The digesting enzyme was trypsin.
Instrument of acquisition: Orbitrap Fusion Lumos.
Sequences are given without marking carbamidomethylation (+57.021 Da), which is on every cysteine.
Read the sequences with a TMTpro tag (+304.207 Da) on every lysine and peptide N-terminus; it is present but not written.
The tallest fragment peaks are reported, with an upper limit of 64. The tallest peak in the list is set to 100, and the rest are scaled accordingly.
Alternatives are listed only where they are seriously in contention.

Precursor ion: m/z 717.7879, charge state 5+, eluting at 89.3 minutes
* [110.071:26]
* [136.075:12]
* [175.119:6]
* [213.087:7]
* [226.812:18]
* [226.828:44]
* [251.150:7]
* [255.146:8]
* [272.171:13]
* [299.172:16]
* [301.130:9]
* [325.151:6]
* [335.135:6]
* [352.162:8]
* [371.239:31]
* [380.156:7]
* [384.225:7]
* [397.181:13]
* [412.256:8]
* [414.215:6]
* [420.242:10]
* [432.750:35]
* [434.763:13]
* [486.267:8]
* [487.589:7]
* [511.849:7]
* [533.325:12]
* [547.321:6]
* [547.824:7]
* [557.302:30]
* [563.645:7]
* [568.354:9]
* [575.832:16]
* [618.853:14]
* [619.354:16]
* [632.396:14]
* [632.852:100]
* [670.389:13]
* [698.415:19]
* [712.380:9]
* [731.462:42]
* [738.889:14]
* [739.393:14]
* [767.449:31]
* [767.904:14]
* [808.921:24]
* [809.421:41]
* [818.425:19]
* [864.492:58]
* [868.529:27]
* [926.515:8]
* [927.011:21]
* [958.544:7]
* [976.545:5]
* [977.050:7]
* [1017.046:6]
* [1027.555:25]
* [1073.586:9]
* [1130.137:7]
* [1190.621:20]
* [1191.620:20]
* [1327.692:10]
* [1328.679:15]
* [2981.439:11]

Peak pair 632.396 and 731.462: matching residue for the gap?
The separation is 99.066, consistent with valine (V) at residue mass 99.068.

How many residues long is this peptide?
31 amino acid residues.

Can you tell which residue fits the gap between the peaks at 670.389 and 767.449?
The distance between the peaks is 97.060, which fits the residue mass of proline (P), 97.053.

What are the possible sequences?
DLVVHPGAGNPDGTVLNALLHYYPPIADVPR
Conf.: high, 99%
Competing matches: none

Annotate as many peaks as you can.
y1 +R	175.119
y2 +P	272.171
y3 +V	371.239
y4 +D	486.267
y5 +A	557.302
y6 +I	670.389
y7 +P	767.449
y7(2+)	384.225
y8 +P	864.492
y8(2+)	432.750
y9 +Y	1027.555
y10 +Y	1190.621
y11 +H	1327.692
y16(2+)	926.515
b1 +D	420.242
b2 +L	533.325
b3 +V	632.396
b4 +V	731.462
b5 +H	868.529
b5(2+)	434.763
b8(2+) +PGA	547.321
b9(2+) +G	575.832
b10(2+) +N	632.852
b12(2+) +PD	738.889
y2-17	255.146
y12-17(2+)	712.380
b14-18(2+)	808.921
b14-17(2+)	809.421
internal PD	213.087
internal LH	251.150
internal LNA	299.172
internal HY	301.130
internal PGAGN	397.181
internal LNAL	412.256
internal LHY	414.215
Imm-H	110.071
Imm-Y	136.075
b8(2+) iso1	547.824
b12(2+) iso1	739.393
y10 iso1	1191.620

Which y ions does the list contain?
y1, y2, y3, y4, y5, y6, y7, y8, y9, y10, y11 and y16.

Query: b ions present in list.
b1, b2, b3, b4, b5, b8, b9, b10 and b12.

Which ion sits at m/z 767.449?
The identity of the m/z 767.449 peak is y7: the last 7 residues (PIADVPR), charge 1+.

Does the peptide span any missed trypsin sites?
None.